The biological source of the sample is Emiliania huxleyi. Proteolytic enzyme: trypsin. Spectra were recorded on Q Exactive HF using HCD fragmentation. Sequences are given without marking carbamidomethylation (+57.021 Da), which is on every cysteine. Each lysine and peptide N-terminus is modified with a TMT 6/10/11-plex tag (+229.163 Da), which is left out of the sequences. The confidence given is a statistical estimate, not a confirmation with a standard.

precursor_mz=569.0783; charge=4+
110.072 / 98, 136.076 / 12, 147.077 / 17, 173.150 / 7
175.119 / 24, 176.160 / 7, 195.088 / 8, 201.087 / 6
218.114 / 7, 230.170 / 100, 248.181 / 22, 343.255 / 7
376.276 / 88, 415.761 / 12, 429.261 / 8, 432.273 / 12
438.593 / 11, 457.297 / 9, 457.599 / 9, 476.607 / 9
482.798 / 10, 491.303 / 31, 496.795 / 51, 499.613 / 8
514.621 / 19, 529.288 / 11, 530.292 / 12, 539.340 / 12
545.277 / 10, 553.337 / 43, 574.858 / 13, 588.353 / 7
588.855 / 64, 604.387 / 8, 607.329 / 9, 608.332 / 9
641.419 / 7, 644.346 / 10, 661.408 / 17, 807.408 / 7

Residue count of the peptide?
Residue count: 15.

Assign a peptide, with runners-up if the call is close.
FKEELAHGGNAGLDK (almost certain)

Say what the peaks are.
110.072 (imm. H), 195.088 (int. HG), 230.170 (tag ion), 376.276 (y1+), 432.273 (b3++), 438.593 (b7+++), 457.599 (b8+++), 476.607 (b9+++), 491.303 (y2+), 496.795 (b4++), 514.621 (b10+++), 553.337 (b5++), 588.855 (b6++), 604.387 (y3+), 661.408 (y4+)

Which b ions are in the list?
b3, b4, b5, b6, b7, b8, b9 and b10.

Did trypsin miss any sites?
1 (after K2).

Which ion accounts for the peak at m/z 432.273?
Ion b3++ is the peak at m/z 432.273: the first 3 residues (FKE), charge 2+.